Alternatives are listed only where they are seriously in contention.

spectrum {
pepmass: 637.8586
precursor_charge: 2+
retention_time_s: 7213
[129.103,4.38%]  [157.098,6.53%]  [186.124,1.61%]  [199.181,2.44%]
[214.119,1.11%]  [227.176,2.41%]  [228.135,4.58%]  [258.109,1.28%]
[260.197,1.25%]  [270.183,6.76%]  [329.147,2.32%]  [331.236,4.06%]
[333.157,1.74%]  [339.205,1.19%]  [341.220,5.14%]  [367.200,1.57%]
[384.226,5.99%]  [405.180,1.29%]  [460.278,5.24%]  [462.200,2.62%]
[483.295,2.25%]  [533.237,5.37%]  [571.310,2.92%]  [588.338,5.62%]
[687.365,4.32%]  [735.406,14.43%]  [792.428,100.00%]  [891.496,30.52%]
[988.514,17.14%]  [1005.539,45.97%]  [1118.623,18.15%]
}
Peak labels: 260.20 = y2, 331.24 = y3, 460.28 = y4, 588.34 = y5, 735.41 = y6, 792.43 = y7, 891.50 = y8, 1005.54 = y9, 1118.62 = y10, 157.10 = b1, 270.18 = b2, 384.23 = b3, 483.30 = b4, 571.31 = y5-NH3, 988.51 = y9-NH3, 367.20 = b3-NH3, 129.10 = a1, 186.12 = NV-CO internal, 214.12 = NV internal, 228.14 = LN internal, 258.11 = QE internal, 329.15 = QEA internal, 333.16 = GFQ internal, 405.18 = FQE internal, 462.20 = GFQE internal
Potential peptides: {"(carb)-LLNVGFQEALK": "70%"}
Observed mass: 1273.703 Da

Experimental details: Taxonomy: Homo sapiens. Sample conditions: clinical group: ovarian cancer metastasis; extract: ECM enrichment, urea solubilization, trypsin digest. Digest: trypsin. Spectra were acquired on Q Exactive.